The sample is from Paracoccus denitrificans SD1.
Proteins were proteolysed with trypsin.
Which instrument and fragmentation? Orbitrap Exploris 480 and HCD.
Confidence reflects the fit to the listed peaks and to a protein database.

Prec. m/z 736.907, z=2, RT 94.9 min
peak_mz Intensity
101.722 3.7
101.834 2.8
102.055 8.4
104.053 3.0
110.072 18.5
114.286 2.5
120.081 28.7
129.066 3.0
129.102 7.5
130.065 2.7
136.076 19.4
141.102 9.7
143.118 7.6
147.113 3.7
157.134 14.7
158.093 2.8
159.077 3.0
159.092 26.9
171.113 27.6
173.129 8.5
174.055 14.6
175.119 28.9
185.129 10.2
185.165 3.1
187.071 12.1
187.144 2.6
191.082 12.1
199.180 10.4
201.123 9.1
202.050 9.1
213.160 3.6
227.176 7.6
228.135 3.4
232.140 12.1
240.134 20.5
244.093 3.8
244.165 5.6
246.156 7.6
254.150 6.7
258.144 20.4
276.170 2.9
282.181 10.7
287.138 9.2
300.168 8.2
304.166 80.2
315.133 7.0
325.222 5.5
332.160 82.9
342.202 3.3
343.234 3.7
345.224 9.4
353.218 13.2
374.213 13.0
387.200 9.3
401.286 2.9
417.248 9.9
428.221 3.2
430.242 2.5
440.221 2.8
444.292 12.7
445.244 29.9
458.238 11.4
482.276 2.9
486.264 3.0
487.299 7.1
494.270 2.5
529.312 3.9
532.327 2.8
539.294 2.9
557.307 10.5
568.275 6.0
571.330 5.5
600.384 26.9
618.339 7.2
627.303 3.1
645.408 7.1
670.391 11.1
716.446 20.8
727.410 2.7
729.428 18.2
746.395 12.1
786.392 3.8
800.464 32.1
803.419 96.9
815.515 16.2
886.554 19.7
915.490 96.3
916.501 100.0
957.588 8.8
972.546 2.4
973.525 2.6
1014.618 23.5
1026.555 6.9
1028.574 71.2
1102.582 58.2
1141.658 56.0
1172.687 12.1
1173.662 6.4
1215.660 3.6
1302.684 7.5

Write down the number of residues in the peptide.
It contains 14 residues.

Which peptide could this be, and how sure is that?
VASLWLGQMLGAAR
Assignment confidence: 99%

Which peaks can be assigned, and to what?
104.053: imm. M
143.118: a2
158.093: y1-NH3
159.092: imm. W
171.113: b2
175.119: y1
240.134: b3-H2O
246.156: y2
258.144: b3
300.168: y3-NH3
353.218: b4-H2O
374.213: y4
387.200: internal SLW
458.238: internal ASLW
487.299: y5
529.312: a5
539.294: b5-H2O
557.307: b5
618.339: y6
670.391: b6
727.410: b7
746.395: y7
786.392: y8-NH3
803.419: y8
916.501: y9
1102.582: y10
1215.660: y11
1302.684: y12
Probable second peptide in the scan: LGEGTGAAVALMILR/2 at m/z 736.42, with y3 401.286, y4 532.327, y5 645.408, y6 716.446, y7 815.515, y8 886.554, y9 957.588, y10 1014.618, y12 1172.687